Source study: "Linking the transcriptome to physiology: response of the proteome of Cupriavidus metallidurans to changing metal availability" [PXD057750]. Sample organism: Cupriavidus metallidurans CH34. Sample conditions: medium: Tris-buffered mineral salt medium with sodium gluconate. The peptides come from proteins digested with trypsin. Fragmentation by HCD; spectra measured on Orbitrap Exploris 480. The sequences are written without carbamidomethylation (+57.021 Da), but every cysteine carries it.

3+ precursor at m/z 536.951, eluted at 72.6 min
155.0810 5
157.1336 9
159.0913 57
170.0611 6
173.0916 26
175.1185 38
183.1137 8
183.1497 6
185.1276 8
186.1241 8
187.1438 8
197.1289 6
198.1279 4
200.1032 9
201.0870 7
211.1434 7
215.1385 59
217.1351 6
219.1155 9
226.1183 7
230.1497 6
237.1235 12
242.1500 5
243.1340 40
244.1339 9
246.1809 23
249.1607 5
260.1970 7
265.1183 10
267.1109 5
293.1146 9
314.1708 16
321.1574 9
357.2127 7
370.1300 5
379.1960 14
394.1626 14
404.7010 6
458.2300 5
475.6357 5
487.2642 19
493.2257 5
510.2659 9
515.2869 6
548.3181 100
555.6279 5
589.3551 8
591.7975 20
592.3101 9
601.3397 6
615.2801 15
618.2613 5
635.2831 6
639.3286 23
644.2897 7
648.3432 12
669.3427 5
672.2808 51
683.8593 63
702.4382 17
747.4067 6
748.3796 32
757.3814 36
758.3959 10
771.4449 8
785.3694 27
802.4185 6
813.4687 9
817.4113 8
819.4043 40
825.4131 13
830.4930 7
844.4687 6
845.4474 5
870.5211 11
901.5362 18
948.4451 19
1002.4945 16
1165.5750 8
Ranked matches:
1. LEALYAERDPLYR, high, 99%
PTMs: none; Formula: C73H113N19O22; Calculated mass: 1607.8308 Da; Matched intensity: 37%; Bond coverage: 7 of 12; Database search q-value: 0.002; From protein: Shikimate kinase (aroK, Q1LI87); Location: 163-175; Protein's organism: Cupriavidus metallidurans
Peak annotations: 175.1185 y1, 548.3181 y4, 510.2659 y8^2, 591.7975 y9^2, 648.3432 y10^2, 683.8593 y11^2, 748.3796 y12^2, 243.1340 b2, 314.1708 b3, 321.1574 y2-NH3, 802.4185 y6-NH3, 1002.4945 y8-NH3, 639.3286 y10-H2O^2, 215.1385 a2